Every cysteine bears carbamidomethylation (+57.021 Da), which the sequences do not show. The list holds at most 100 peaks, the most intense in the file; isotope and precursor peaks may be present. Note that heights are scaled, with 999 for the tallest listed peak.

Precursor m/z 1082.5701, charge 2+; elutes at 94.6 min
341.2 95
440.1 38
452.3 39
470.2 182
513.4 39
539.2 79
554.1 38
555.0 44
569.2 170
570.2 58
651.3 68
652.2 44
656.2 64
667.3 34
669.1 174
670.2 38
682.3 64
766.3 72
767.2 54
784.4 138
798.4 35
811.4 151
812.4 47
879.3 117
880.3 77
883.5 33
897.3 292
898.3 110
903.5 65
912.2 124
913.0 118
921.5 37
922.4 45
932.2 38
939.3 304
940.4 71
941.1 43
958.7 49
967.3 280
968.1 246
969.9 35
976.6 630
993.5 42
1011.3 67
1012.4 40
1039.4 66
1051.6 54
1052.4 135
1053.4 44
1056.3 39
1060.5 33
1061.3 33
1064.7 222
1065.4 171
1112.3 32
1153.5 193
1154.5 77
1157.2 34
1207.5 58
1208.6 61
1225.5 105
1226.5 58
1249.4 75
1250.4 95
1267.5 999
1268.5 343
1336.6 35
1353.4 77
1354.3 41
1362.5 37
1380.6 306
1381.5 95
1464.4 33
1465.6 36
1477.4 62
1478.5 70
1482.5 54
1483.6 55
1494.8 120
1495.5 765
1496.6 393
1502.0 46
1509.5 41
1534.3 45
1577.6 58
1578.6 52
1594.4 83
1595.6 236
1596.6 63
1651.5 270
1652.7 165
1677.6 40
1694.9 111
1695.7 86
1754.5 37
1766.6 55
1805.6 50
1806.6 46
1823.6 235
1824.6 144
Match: VIQGDGVDINTLQEIVEGMK(+6)
Probability correct: 0.99
Alternatives: -
PTMs: a heavy SILAC label on K20 | Precursor error: +3.1 ppm | Protein: Nicotinamide phosphoribosyltransferase (Nampt, Q99KQ4) | Position in protein: 350-369 | Organism: Mus musculus | Order taken from the database: V1-I2, E17-K20
Explained peaks:
341.2  y3 or b3
470.2  y4
569.2  y5
651.3  b7-H2O
669.1  b7
670.2  b7 13C
682.3  y6
766.3  b8-H2O
784.4  b8
811.4  y7
812.4  y7 13C
879.3  b9-H2O
897.3  b9
898.3  b9 13C
912.2  y17²⁺
922.4  y8-NH3
939.3  y8
940.4  y8 13C
967.3  y18-H2O²⁺
976.6  y18²⁺
1011.3  b10
1012.4  b10 13C
1052.4  y9
1053.4  y9 13C
1112.3  b11
1153.5  y10
1154.5  y10 13C
1207.5  b12-H2O
1225.5  b12
1226.5  b12 13C
1249.4  y11-H2O
1250.4  y11-NH3
1267.5  y11
1268.5  y11 13C
1336.6  b13-NH3
1353.4  b13
1354.3  b13 13C
1362.5  y12-H2O
1380.6  y12
1381.5  y12 13C
1464.4  b14-H2O
1465.6  b14-NH3
1478.5  y13-NH3
1482.5  b14
1483.6  b14 13C
1495.5  y13
1496.6  y13 13C
1594.4  y14
1595.6  b15
1596.6  b15 13C
1651.5  y15
1652.7  y15 13C
1677.6  b16-NH3
1694.9  b16
1695.7  b16 13C
1766.6  y16
1823.6  y17 or b17

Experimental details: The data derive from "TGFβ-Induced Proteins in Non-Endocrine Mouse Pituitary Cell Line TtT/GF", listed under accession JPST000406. Organism of origin: Mus musculus. Recorded for this sample: strain: TtT/GF; material: cultured cells; silac mix: vehicle (light) and SB431542 TGFβ receptor I inhibitor (heavy); fraction: fraction 1. The peptides result from digestion with trypsin. Source instrument: LTQ Orbitrap. The fragment scans are low resolution (about ±0.5 m/z).